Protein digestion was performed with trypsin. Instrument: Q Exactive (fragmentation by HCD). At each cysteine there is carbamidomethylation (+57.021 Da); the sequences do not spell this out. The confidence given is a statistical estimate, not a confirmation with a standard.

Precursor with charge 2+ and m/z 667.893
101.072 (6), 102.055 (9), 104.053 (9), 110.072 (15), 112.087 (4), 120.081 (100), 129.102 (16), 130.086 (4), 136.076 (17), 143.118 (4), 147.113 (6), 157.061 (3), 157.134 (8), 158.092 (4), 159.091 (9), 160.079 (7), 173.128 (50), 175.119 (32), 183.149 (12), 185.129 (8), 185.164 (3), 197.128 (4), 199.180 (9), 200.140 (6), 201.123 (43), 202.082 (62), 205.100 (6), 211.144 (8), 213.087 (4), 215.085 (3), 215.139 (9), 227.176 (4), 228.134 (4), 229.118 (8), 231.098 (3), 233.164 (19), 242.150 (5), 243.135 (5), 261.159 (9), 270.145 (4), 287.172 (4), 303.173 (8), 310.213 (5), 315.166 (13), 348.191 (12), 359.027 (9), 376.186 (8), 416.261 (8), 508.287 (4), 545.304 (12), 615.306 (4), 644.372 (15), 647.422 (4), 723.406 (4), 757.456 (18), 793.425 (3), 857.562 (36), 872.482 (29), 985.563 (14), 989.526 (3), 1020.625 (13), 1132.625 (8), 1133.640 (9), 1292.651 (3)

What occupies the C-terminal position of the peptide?
That is arginine (R).

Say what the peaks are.
112.087 imm R-NH3
120.081 imm F
136.076 imm Y
158.092 y1-NH3
175.119 y1
202.082 b2
287.172 a3
310.213 int. PIV
315.166 b3
647.422 y5
857.562 y7
1020.625 y8

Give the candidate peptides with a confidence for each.
  SNIYPIVLFIR (confidence 99%)

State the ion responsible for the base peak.
The ion imm F accounts for m/z 120.081: the immonium ion of phenylalanine.

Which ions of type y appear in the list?
y1, y5, y7 and y8.